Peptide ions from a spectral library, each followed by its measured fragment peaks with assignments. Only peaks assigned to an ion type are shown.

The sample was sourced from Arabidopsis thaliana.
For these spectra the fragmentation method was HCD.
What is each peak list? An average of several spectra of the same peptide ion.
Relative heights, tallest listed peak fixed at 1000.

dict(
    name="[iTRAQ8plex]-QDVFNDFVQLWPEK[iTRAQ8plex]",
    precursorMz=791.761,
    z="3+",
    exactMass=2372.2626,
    mz_values=[101.071, 159.091, 227.102, 228.135, 305.210, 377.145, 433.268, 451.315, 548.294, 580.360, 647.363, 677.409, 794.432, 908.473, 1023.500, 1170.571],
    intensity_values=[188, 770, 147, 136, 135, 283, 405, 594, 1000, 177, 825, 794, 288, 159, 813, 188],
    assignment=["immonium Q", "immonium W", "internal-PE", "internal-VQ", "whole tag", "internal-FND", "b1", "y1", "b2", "y2", "b3", "y3", "b4", "b5", "b6", "b7"]
)
Confidence: confident, 99%

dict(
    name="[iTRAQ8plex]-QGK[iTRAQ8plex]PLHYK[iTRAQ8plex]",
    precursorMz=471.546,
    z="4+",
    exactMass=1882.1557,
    mz_values=[110.071, 136.075, 305.209, 376.222, 433.268, 451.314, 453.283, 461.796, 490.289, 510.324, 566.864, 614.378, 751.436],
    intensity_values=[1000, 144, 105, 40, 106, 208, 23, 322, 89, 21, 49, 161, 29],
    assignment=["immonium H", "immonium Y", "whole tag", "y3^2+", "b1", "y1", "b3-NH3^2+", "b3^2+", "b2", "b4^2+", "b5^2+", "y2", "y3"]
)
Confidence: confident, 99%

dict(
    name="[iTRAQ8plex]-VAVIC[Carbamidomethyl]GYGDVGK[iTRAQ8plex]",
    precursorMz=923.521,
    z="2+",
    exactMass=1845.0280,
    mz_values=[305.210, 376.286, 404.278, 451.312, 475.314, 508.335, 546.388, 574.381, 607.399, 687.465],
    intensity_values=[235, 141, 1000, 184, 902, 178, 173, 548, 135, 155],
    assignment=["whole tag", "a1", "b1", "y1", "b2", "y2", "a3", "b3", "y3", "b4"]
)
Confidence: confident, 99%

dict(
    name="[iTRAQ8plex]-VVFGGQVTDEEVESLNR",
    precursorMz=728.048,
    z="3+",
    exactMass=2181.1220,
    mz_values=[102.055, 158.091, 173.127, 175.118, 183.111, 201.122, 205.095, 217.082, 245.074, 259.090, 272.134, 289.157, 305.209, 402.244, 404.277, 489.276, 503.346, 618.322, 622.403, 650.412, 707.430, 717.386, 764.461, 846.427, 892.513, 975.486, 1090.526, 1191.512],
    intensity_values=[123, 119, 116, 580, 140, 172, 112, 225, 120, 107, 217, 77, 161, 75, 1000, 445, 753, 231, 83, 231, 119, 225, 112, 188, 356, 158, 74, 93],
    assignment=["immonium E", "y1-NH3", "internal-VT-CO", "y1", "internal-VT-H2O", "internal-VT", "internal-FG", "internal-TD", "internal-DE", "internal-EE", "y2-NH3", "y2", "whole tag", "y3", "b1", "y4", "b2", "y5", "a3", "b3", "b4", "y6", "b5", "y7", "b6", "y8", "y9", "y10"]
)
Confidence: confident, 99%